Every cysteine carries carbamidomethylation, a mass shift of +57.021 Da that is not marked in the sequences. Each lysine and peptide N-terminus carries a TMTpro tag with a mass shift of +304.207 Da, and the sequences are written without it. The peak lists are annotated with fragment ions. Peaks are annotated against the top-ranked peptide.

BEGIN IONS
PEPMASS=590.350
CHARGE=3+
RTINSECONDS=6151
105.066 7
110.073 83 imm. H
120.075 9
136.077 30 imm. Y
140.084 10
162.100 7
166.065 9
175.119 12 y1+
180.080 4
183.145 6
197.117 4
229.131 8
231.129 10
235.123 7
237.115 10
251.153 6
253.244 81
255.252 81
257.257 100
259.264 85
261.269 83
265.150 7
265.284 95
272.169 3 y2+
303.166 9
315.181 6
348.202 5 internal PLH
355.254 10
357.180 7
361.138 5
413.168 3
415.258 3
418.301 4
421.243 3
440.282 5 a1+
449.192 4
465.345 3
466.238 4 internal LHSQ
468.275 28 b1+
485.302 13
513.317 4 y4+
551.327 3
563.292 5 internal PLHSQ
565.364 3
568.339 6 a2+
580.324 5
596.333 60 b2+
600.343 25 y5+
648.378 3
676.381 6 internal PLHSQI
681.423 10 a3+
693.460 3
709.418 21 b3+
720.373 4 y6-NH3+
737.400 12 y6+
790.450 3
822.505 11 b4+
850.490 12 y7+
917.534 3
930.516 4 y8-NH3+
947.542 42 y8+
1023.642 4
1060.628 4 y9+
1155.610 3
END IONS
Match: YQILPLHSQIPR
Confidence: very strong
PTMs: only the fixed ones; Chemical formula: C76[13C]7H134N20[15N]2O20; Monoisotopic mass: 1768.0320 Da; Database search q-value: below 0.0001; Measured neutral mass: 1768.028 Da

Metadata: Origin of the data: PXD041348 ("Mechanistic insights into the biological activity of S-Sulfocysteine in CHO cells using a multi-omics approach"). The sample was taken from Cricetulus griseus. Sample conditions: run type: fraction series; strain: CHO-K1 GS; material: cells; extract: tryptic peptides, high pH reversed-phase fraction; fraction: fraction 4. Digestion enzyme: trypsin. Note that the instrument was timsTOF Pro.